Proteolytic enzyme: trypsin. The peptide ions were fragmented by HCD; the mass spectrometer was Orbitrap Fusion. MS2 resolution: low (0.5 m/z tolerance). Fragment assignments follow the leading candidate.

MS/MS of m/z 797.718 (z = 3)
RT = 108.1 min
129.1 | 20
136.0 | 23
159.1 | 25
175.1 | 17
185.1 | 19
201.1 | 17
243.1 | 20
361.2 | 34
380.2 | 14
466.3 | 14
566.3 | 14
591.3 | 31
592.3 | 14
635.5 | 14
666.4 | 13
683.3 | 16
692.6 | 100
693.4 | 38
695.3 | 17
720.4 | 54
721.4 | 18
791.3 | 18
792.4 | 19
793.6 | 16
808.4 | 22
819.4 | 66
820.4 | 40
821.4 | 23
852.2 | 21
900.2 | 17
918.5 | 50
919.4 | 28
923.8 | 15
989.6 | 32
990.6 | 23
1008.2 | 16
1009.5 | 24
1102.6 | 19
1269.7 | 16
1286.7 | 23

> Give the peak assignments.
imm Y at 136.0, imm W at 159.1, y1+ at 175.1, b2+ at 243.1, y2+ at 361.2, y4+ at 591.3, y4+ isotope at 592.3, y12-H2O++ at 683.3, y12++ at 692.6, y5+ at 720.4, y5+ isotope at 721.4, y14++ at 792.4, b6+ at 808.4, y6+ at 819.4, y6+ isotope at 820.4, y7+ at 918.5, y7+ isotope at 919.4, y8+ at 989.6, y8+ isotope at 990.6, y9+ at 1102.6, y11-NH3+ at 1269.7, y11+ at 1286.7

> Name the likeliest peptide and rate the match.
IETDYWPCPPSLAVVETEWR
Match probability: 99%
Other possibilities: none

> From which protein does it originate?
Dematin (Dmtn, Q9WV69), residues 187 to 206.

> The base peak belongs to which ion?
What appears at m/z 692.6 is y12++, namely the last 12 residues (PPSLAVVETEWR), charge 2+.